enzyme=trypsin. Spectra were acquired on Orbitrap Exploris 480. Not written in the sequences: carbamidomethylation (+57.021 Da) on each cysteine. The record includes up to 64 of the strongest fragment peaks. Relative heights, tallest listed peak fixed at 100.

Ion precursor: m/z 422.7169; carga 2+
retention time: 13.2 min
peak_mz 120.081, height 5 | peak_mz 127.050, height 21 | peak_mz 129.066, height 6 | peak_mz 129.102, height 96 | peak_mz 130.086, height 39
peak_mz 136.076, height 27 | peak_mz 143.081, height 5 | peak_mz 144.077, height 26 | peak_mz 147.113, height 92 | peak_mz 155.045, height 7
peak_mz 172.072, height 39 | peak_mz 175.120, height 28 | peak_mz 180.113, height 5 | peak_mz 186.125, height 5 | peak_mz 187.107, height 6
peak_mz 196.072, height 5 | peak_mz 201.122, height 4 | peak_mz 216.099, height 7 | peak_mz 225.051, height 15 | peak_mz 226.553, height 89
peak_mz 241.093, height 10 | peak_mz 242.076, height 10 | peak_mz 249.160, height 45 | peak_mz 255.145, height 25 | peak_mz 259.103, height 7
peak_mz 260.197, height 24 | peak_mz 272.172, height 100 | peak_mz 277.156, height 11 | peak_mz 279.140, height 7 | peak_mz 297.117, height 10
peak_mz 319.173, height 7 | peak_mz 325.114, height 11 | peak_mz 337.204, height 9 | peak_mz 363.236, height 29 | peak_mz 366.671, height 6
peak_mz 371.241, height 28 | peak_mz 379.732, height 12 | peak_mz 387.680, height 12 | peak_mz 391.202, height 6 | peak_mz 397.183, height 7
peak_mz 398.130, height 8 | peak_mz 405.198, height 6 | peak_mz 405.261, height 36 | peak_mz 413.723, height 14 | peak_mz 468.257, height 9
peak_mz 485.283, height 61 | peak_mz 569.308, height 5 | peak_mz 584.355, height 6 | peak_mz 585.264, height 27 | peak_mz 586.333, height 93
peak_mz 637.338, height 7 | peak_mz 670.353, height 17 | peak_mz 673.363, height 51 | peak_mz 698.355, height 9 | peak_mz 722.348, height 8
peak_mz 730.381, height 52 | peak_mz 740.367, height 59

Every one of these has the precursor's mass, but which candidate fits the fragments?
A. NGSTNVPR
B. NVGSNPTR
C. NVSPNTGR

A: NGSTNVPR. A count of matched b and y ions gives 9 for A, 2 for B and 2 for C.

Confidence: near certain, 99%
Fragment ions: 175.120 [y1+ +R] | 272.172 [y2+ +P] | 371.241 [y3+ +V] | 485.283 [y4+ +N] | 586.333 [y5+ +T] | 673.363 [y6+ +S] | 730.381 [y7+ +G] | 172.072 [b2+ +NG] | 259.103 [b3+ +S] | 255.145 [y2-NH3+] | 468.257 [y4-NH3+] | 569.308 [y5-NH3+] | 155.045 [b2-NH3+] | 241.093 [b3-H2O+] | 242.076 [b3-NH3+] | 144.077 [a2+] | 216.099 [internal-TN]